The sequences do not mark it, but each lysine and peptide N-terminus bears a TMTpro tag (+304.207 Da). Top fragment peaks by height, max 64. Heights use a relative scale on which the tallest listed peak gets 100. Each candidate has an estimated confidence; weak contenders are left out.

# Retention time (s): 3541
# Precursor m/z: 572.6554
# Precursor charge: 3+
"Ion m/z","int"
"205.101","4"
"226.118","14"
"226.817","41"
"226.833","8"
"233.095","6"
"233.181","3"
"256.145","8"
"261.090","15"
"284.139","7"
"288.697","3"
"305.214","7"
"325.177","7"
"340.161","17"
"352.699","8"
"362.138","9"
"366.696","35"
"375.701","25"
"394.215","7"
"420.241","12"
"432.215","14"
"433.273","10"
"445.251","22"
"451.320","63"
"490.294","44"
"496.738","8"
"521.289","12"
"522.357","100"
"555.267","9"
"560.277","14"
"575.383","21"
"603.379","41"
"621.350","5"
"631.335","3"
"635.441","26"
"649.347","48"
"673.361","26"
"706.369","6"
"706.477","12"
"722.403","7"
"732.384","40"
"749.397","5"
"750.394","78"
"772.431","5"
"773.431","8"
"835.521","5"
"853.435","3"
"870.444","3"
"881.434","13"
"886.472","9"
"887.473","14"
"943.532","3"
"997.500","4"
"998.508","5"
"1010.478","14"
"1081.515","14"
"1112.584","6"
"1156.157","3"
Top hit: DTQTMEALAK, 0.99
Bond coverage: 9 of 9 | Source protein: Acetyl-CoA acyltransferase (Bd1835, Q6MM13) | Protein positions: 257-266 | Measured neutral mass: 1714.944 Da
Identified fragments: 205.101 -> internal-TM-CO | 233.095 -> internal-TM | 261.090 -> internal-ME | 305.214 -> tag ion | 362.138 -> internal-TME | 420.241 -> b1 | 451.320 -> y1 | 521.289 -> b2 | 522.357 -> y2 | 621.350 -> a3 | 631.335 -> b3-H2O | 635.441 -> y3 | 649.347 -> b3 | 706.477 -> y4 | 722.403 -> a4 | 732.384 -> b4-H2O | 750.394 -> b4 | 835.521 -> y5 | 853.435 -> a5 | 881.434 -> b5 | 1010.478 -> b6 | 1081.515 -> b7

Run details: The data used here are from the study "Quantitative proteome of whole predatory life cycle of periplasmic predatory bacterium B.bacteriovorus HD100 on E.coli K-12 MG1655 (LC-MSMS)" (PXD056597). Sample from Bdellovibrio bacteriovorus HD100. Conditions of this sample: strain: HD100 and K-12 MG1655; material: cell pellet; genotype: wild type; medium: Ca/HEPES buffer. Cleaved with trypsin. Instrument | Orbitrap Fusion Lumos.